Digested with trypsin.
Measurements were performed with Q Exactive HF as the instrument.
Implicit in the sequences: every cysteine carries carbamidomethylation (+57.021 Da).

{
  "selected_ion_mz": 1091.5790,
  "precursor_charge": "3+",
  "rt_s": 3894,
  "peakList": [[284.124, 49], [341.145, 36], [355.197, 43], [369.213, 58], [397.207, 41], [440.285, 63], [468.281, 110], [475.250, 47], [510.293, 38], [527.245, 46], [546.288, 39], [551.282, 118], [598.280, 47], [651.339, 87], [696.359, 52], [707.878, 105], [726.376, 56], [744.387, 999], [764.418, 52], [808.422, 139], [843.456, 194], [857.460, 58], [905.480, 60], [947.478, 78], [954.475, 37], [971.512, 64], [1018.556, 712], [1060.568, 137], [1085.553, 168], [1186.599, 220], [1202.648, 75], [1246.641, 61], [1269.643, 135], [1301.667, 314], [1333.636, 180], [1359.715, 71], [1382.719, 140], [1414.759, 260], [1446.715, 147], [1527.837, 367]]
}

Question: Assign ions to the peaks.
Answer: y4 475.250, y5 546.288, y7 744.387, y8 843.456, y9 971.512, y10 1085.553, y11 1186.599, y12 1333.636, y13 1446.715, b4 369.213, b5 468.281, b9 808.422, b10 905.480, b11 1018.556, b14 1301.667, b15 1414.759, b16 1527.837, y7-H2O 726.376, y9-NH3 954.475, y12-CH4SO 1269.643, y13-CH4SO 1382.719, a5 440.285, int(GEP) 284.124, int(PGGE) 341.145, int(PSAV) 355.197, int(GEPI) 397.207, int(PEGLL) 510.293, int(PTAEQ) 527.245, int(PGGEPI) 551.282, int(PTAEQA) 598.280

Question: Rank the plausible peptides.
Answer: LPSAVPGGEPIPEGLLWLLM(ox)TNQVPTAEQAK
Confidence: 95%